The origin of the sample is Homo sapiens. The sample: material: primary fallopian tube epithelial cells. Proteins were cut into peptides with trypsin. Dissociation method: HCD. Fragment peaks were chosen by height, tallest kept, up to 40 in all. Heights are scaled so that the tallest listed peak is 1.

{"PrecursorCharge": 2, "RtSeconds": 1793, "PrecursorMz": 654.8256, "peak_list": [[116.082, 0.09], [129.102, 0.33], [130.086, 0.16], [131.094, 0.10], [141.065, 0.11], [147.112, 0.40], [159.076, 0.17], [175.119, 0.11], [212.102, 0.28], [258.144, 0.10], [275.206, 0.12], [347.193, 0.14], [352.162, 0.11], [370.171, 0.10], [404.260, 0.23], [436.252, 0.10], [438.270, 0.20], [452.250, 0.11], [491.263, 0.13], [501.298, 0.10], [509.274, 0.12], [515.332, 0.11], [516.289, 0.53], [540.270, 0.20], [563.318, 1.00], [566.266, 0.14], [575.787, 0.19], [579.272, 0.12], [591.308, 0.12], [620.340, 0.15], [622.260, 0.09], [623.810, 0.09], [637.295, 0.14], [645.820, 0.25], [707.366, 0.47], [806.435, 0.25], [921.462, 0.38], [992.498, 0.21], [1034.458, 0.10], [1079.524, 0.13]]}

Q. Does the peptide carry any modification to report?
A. No, there is none to report.

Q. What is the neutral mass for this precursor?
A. 1307.637 Da, from (m/z − 1.00728) × 2.

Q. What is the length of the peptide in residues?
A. Its length is 13 residues.

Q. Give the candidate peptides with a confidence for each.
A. GTASADVSTDTRK
P(correct): 99%
Other candidates: none close

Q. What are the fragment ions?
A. y1-H2O (129.102), y1-NH3 (130.086), b2-H2O (141.065), y1 (147.112), b2 (159.076), b3-H2O (212.102), b5-H2O (370.171), y3 (404.260), y10^2 (540.270), y11^2 (575.787), y5 (620.340), p-H2O^2 (645.820), y6 (707.366), y7 (806.435), y8 (921.462), y9 (992.498), y10 (1079.524)

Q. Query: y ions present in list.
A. y1, y3, y5, y6, y7, y8, y9, y10 and y11.

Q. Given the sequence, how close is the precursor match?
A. The error is +3.8 ppm relative to the theoretical m/z of 654.8231.

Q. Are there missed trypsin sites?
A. 1, on the C-terminal side of R12.

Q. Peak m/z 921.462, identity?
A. Assignment for m/z 921.462: y8, i.e. the last 8 residues (DVSTDTRK), charge 1+.